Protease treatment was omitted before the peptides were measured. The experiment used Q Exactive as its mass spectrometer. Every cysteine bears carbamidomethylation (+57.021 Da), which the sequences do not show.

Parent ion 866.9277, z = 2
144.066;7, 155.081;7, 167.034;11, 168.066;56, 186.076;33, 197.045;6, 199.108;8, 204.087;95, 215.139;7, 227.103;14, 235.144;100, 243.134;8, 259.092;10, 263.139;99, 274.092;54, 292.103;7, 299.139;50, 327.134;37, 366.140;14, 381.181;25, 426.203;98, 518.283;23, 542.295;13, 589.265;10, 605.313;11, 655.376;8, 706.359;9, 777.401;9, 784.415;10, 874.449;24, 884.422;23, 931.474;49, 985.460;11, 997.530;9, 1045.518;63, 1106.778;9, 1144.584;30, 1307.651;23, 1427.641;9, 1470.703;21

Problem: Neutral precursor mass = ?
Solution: The expression (m/z − 1.00728) × 2 evaluates to 1731.841 Da.

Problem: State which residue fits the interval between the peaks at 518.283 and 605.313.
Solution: Peak-to-peak difference 87.030; matches serine (S), residue mass 87.032.

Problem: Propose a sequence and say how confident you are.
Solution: YVYYVNGPATSKLEE (99%)

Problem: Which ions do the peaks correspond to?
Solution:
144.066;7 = n/a, 155.081;7 = int(GP), 167.034;11 = n/a, 168.066;56 = n/a, 186.076;33 = n/a, 197.045;6 = n/a, 199.108;8 = n/a, 204.087;95 = n/a, 215.139;7 = int(LE-CO), 227.103;14 = n/a, 235.144;100 = a2, 243.134;8 = int(LE), 259.092;10 = y2-H2O, 263.139;99 = b2, 274.092;54 = n/a, 292.103;7 = n/a, 299.139;50 = int(YY-CO), 327.134;37 = int(YY), 366.140;14 = n/a, 381.181;25 = n/a, 426.203;98 = b3, 518.283;23 = y4, 542.295;13 = n/a, 589.265;10 = b4, 605.313;11 = y5, 655.376;8 = n/a, 706.359;9 = y6, 777.401;9 = y7, 784.415;10 = n/a, 874.449;24 = y8, 884.422;23 = n/a, 931.474;49 = y9, 985.460;11 = n/a, 997.530;9 = n/a, 1045.518;63 = y10, 1106.778;9 = n/a, 1144.584;30 = y11, 1307.651;23 = y12, 1427.641;9 = n/a, 1470.703;21 = y13

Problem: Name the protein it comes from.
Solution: Dihydroxyacetone phosphate acyltransferase (Gnpat, P98192, Mus musculus), residues 648 to 662.